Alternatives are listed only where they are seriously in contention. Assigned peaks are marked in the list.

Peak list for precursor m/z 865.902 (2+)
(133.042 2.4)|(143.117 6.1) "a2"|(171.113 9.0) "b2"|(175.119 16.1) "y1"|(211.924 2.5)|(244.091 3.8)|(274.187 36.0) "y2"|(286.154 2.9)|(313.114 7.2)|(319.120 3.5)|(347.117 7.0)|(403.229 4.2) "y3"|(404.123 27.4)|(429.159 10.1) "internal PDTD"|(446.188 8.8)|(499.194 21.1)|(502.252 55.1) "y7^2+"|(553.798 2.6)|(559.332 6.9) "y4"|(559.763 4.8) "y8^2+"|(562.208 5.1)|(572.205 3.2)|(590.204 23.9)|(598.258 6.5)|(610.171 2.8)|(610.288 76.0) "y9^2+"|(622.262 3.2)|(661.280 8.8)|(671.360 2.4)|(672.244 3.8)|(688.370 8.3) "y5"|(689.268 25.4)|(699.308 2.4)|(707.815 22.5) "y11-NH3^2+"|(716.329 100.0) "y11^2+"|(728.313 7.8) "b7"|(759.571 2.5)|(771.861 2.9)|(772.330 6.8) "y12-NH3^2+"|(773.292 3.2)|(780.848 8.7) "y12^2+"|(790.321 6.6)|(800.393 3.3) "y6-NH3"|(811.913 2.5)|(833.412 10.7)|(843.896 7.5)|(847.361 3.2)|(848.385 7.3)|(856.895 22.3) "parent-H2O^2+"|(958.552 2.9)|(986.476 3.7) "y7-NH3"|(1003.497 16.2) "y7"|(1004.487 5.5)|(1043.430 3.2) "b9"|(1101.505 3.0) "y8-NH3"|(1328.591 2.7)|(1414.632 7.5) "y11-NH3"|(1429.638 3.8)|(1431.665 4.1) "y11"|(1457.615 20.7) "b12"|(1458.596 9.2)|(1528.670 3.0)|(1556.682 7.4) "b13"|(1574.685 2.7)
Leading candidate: GLEPDTDWEEREVR (prob. 99%)
PTMs: none; Formula: C73H111N21O28; Matched intensity: 65%; Bonds covered: 10 of 13; Stretches of unproven order: G1-L2, P4-D5, W8-E9

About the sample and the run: Recorded for this sample: run type: standard. Dissociation method: HCD. Source: synthetic peptides.